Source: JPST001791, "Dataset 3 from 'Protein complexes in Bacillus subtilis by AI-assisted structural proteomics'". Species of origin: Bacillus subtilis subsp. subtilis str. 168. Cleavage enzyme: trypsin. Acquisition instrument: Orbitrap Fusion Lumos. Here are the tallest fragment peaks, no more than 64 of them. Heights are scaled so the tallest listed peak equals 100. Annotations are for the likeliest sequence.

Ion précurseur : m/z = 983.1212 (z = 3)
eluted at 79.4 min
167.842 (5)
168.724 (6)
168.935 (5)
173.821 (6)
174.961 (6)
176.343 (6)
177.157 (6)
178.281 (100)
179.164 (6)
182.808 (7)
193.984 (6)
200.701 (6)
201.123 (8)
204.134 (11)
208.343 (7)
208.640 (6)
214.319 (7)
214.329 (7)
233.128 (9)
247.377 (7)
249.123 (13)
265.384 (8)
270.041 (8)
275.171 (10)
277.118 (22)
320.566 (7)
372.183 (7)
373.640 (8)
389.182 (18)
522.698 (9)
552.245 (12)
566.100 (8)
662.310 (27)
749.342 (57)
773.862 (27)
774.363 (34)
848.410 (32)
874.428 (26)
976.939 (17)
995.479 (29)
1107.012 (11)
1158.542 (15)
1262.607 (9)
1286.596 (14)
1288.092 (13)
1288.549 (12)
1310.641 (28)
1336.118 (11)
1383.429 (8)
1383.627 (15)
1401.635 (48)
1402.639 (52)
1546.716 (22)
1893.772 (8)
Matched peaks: 204.134 y2 | 275.171 y3 | 662.310 y8 | 749.342 y9 | 848.410 y10 | 995.479 y11 | 1158.542 y12 | 1286.596 y13 | 1546.716 y15 | 773.862 y15²⁺ | 1107.012 y21²⁺ | 1336.118 y25²⁺ | 277.118 b2 | 1288.549 b11 | 1401.635 b12 | 976.939 b16²⁺ | 1383.627 b12-H2O | 249.123 a2 | 389.182 int(PYQ) | 552.245 int(PYQY) | 774.363 y15²⁺ isotope | 1402.639 b12 isotope
Peptide call: EFVLDMAETHDIPYQYFVSGGGTDAGK (very likely)
PTMs: none | Chemical formula: C132H191N31O44S | Precursor mass error: +1.2 ppm | Explained intensity: 59% | Source protein: Putative aminopeptidase YtoP (ytoP, O34924) | Protein positions: 273-299 | Observed mass: 2946.342 Da | Stretches of unproven order: E1-F2, V3-M6, A7-D11, P13-Y14, G20-D24, G26-K27